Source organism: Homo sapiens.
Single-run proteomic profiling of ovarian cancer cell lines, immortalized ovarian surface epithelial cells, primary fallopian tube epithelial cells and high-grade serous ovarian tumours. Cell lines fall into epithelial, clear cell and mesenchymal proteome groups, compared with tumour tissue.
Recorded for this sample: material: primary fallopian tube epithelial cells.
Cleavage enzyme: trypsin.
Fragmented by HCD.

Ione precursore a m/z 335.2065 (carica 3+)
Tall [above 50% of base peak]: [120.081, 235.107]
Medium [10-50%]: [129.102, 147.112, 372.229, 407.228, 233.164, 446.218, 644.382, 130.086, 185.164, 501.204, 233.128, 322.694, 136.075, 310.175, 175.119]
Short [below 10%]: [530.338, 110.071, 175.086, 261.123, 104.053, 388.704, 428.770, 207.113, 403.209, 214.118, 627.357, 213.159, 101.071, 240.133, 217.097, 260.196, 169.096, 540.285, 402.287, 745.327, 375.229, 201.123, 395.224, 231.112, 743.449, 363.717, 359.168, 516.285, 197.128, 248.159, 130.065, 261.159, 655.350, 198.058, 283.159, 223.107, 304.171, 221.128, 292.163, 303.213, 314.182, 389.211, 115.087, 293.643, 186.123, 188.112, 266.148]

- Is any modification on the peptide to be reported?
  No reportable modification.

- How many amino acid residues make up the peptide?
  Residues: 8.

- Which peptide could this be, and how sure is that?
  FIVNQVRK
Posterior probability: 0.99

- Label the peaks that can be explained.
  120.08,immonium F
129.10,y1-H2O
147.11,y1
372.23,y6++
233.16,a2
644.38,y5
130.09,y1-NH3
185.16,IV-CO internal
322.69,y5++
530.34,y4
428.77,y7++
214.12,VN internal
627.36,y5-NH3
213.16,IV internal
101.07,immonium Q
743.45,y6
363.72,y6-NH3++
261.16,b2
303.21,y2
314.18,y5-NH3++
186.12,VN-CO internal

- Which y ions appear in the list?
  y1, y2, y4, y5, y6 and y7.